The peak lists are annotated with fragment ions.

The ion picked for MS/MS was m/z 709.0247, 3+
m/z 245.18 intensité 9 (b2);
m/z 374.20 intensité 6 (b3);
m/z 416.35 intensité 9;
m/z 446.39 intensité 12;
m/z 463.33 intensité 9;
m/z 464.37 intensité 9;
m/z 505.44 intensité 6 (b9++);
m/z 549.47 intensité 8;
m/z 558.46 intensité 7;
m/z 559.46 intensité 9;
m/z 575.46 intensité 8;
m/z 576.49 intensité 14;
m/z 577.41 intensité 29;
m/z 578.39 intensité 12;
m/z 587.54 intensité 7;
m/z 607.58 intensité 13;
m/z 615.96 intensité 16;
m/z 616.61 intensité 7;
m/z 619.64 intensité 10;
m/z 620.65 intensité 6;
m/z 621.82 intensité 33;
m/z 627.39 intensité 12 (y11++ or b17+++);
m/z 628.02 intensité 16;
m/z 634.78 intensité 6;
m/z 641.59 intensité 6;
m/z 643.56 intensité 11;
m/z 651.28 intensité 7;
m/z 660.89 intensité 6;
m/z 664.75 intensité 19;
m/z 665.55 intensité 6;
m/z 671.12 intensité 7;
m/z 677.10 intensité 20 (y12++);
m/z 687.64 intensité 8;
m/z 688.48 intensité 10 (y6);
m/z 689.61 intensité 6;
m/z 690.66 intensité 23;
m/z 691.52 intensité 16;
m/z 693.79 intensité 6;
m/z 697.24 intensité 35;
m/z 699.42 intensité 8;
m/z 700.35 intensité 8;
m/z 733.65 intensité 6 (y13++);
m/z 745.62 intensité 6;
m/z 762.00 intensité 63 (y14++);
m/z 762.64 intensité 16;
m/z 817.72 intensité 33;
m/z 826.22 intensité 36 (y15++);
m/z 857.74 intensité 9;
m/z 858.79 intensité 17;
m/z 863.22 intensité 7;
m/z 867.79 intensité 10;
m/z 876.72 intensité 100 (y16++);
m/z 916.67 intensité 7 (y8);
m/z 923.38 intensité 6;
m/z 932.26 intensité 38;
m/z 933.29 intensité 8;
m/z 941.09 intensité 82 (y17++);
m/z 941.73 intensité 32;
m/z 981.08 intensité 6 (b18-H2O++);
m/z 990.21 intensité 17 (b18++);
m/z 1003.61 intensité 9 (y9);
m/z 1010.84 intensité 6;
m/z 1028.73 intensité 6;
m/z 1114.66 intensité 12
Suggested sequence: DEETQGLVHISEVTHGFVK (0.99)
PTMs: none; Error: +1.7 ppm; Share of listed intensity explained: 39%; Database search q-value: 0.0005; Source protein: General stress protein 13 (yugI, P80870); Precursor neutral mass: 2124.052 Da; Residues whose order the peaks leave open: D1-E2, V8-H9, E12-V13, T14-V18

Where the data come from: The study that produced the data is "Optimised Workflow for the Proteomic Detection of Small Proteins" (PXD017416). The sample comes from Bacillus subtilis subsp. subtilis str. 168. Conditions of this sample: strain: 168 trp+; material: cells (intracellular proteins); extract: Lys-C digest; method: LTQ Orbitrap Elite, CID. How were the ions fragmented? By CID. Low-resolution MS/MS; allow 0.5 m/z on fragment masses.